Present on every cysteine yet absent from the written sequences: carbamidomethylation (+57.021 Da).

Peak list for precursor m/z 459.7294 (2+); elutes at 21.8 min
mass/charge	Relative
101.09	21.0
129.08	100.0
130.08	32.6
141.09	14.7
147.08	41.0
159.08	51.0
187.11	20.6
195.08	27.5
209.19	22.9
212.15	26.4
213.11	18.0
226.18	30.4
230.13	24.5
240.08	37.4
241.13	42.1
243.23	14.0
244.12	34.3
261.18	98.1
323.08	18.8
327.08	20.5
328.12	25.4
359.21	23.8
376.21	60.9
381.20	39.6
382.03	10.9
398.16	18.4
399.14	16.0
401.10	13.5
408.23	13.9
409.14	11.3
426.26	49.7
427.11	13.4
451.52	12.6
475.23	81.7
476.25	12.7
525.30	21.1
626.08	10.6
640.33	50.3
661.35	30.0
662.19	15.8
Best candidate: QESVVDNK 0.99
Mods: none; Chemical formula: C37H63N11O16; Theoretical neutral mass: 917.4454 Da; Explained intensity: 57%; Cleavages seen: 5 of 7; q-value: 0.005; Protein match: Small ribosomal subunit protein uS3c (rps3, A0A218N8I0); Position in protein: 426-433; Observed mass: 917.444 Da; Residues the ladder does not order: Q1-E2, S3-V4
What each peak is:
ion	m/z
y1	147.08
y2	261.18
y3	376.21
y4	475.23
y6	661.35
y1-H2O	129.08
y2-H2O	243.23
b2-H2O	240.08
b2-NH3	241.13
b3-H2O	327.08
b3-NH3	328.12
b5-H2O	525.30
b6-H2O	640.33
a1	101.09
a2	230.13
y4 M+1	476.25
y6 M+1	662.19

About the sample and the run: The sample was obtained from Chlamydomonas reinhardtii. Affinity purification-mass spectrometry of Venus-3xFLAG-tagged chloroplast proteins in Chlamydomonas reinhardtii was used to map chloroplast protein-protein interactions. Each tagged bait line was purified twice from independently grown cultures, and co-purifying proteins were identified by LC-MS/MS. Conditions of this sample: material: cells; genotype: expressing Venus-3xFLAG-tagged chloroplast protein; treatment: anti-FLAG affinity purification; medium: TP medium, air bubbling, 150 umol photons m-2 s-1 light; extract: FLAG pull-down eluate, in-gel tryptic digest. Protein cleavage by trypsin. Spectrometer: Orbitrap Fusion Lumos. MS2 resolution: low (0.5 m/z tolerance).